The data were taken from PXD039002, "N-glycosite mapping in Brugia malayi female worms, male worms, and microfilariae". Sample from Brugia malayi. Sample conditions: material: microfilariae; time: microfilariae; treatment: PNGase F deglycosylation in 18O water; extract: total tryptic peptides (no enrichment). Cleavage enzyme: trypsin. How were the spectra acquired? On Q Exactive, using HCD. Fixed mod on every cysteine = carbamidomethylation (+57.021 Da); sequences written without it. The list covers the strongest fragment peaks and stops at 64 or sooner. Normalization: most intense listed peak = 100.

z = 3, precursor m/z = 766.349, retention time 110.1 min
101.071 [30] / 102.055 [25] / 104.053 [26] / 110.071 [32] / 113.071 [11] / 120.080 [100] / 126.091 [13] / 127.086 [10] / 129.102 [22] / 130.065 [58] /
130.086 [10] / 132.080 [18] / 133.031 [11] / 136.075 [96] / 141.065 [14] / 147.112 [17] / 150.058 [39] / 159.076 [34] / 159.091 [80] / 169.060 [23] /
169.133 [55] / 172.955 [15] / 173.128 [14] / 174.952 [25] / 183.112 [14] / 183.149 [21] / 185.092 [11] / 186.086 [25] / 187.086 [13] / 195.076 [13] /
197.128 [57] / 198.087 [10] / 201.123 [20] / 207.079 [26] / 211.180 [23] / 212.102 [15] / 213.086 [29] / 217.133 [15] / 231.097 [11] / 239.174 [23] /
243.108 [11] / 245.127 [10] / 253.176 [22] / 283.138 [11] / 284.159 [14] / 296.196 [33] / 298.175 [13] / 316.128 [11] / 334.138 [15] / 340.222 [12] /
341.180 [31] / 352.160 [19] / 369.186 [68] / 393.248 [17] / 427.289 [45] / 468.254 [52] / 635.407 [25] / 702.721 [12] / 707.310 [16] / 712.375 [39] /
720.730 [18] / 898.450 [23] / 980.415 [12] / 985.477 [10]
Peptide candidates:
- RPDVPFWSGQETEFANQTGM (0.90)
Formula: C101H145N27O33S | Theoretical neutral mass: 2296.0219 Da | Intensity explained: 33% | Bonds covered: 7 of 19 | Protein: Uncharacterized protein (Bma-clik-1, A0A7I4NMH9) | Residues: 368-387 | Taxon: Brugia malayi | Observed mass: 2296.025 Da
Annotated peaks: 101.07 Q immonium | 102.06 E immonium | 104.05 M immonium | 120.08 F immonium | 150.06 y1 | 159.09 W immonium | 207.08 y2 | 352.16 b3-NH3 | 369.19 b3 | 468.25 b4 | 712.38 b6 | 898.45 b7 | 980.42 y9-H2O | 985.48 b8